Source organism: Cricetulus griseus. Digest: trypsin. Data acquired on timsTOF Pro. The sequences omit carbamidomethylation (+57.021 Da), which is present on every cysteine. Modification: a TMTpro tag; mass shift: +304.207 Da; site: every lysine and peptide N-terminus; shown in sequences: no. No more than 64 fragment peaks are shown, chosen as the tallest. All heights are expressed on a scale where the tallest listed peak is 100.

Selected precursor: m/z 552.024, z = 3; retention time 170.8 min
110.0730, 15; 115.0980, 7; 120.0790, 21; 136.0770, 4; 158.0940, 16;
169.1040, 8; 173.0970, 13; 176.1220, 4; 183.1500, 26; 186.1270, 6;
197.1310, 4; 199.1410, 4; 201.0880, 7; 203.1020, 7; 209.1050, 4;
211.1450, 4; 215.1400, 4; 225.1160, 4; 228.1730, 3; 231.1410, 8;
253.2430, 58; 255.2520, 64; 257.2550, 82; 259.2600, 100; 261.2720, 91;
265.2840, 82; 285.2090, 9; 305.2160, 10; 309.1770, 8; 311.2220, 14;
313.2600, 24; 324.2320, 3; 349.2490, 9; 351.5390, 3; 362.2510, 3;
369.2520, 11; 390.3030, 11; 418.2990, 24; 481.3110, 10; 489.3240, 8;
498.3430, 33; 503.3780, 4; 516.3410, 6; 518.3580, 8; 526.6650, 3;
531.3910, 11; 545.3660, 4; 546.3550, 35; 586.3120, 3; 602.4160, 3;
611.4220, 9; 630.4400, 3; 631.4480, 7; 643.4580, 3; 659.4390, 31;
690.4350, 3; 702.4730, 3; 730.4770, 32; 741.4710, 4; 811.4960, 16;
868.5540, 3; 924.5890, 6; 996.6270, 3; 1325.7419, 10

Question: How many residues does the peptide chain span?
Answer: It contains 12 residues.

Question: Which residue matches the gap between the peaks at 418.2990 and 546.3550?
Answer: Gap: 128.0560 | Match: glutamine (Q) | Residue mass: 128.0586

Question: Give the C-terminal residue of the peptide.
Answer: Arginine [R].

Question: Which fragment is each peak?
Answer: 158.09 y1-NH3; 305.22 cleaved tag; 390.30 a1; 418.30 b1; 481.31 y4-NH3; 498.34 y4; 518.36 a2; 546.36 b2; 611.42 y5; 631.45 a3; 659.44 b3; 730.48 b4; 811.50 y7; 924.59 y8

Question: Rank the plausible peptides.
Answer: LQLALAEIPLLR, probability 0.99

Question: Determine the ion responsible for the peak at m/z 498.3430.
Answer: At m/z 498.3430: y4, corresponding to the last 4 residues (PLLR), charge 1+.

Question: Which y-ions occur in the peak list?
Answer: y4, y5, y7 and y8.